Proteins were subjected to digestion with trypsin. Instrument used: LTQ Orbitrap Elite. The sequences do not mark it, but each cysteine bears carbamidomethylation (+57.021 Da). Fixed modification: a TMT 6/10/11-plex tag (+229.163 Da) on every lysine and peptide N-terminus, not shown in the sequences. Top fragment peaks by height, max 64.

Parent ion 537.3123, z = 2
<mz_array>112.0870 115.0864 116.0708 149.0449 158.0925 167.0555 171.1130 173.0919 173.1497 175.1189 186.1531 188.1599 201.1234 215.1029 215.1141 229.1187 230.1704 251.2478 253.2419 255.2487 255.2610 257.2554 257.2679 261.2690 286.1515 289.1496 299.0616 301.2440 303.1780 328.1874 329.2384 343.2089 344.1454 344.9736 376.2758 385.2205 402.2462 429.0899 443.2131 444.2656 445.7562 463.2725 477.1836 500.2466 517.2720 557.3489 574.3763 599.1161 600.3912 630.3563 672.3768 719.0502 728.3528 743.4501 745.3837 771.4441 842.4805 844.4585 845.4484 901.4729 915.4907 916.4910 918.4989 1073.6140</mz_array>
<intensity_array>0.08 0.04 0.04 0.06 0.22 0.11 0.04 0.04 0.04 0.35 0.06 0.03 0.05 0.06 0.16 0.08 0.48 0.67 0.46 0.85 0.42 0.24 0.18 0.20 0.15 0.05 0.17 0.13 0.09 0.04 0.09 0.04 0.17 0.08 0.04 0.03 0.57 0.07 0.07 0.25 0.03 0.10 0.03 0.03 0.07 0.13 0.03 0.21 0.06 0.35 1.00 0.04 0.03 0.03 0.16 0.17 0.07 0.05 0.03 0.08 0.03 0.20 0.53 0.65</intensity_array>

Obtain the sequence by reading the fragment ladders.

At charge 2+, a precursor m/z of 537.3123 gives a neutral mass of 1072.610 Da.

y series, read from the C-terminus, starting from water plus a proton (19.018):
y1 175.1189: +156.1011 = R
y 303.1780: +128.0591 = a gap consistent with Q, or A + G
y 402.2462: +99.0682 = V
y 517.2720: +115.0258 = D
y 630.3563: +113.0843 = L/I
y 745.3837: +115.0274 = D
Last y ion to MH+: 328.23 = V with the terminal +229.16

From a start of one proton (1.007), the b ions read from the N-terminal end:
b1 329.2384: +328.2311 = V with the terminal +229.16
b2 444.2656: +115.0272 = D
b3 557.3489: +113.0833 = L/I
b4 672.3768: +115.0279 = D
b5 771.4441: +99.0673 = V
b6 842.4805: +71.0364 = A
Spacing between the final b ion and MH+ minus water: 213.13 = a gap consistent with G + R, or N + V

From b 842.4805, y 175.1189 and the neutral mass: 57.03 = G

It matches VDLDVAGR, which is 1072.608 Da by calculation. Note that the steps do not separate L from I.

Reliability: confident, 99%
Peak assignments: 672.3768 (b4), 1073.6140 (prec), 402.2462 (y4), 230.1704 (cleaved tag), 175.1189 (y1), 630.3563 (y6), 444.2656 (b2), 158.0925 (y1-NH3), 771.4441 (b5), 344.1454 (int DLD), 215.1141 (y2-NH3), 745.3837 (y7), 286.1515 (y3-NH3), 557.3489 (b3), 301.2440 (a1), 329.2384 (b1), 303.1780 (y3), 112.0870 (Imm-R-NH3), 517.2720 (y5), 443.2131 (int DLDV), 842.4805 (b6), 328.1874 (int LDV), 728.3528 (y7-NH3), 500.2466 (y5-NH3), 385.2205 (y4-NH3), 743.4501 (a5)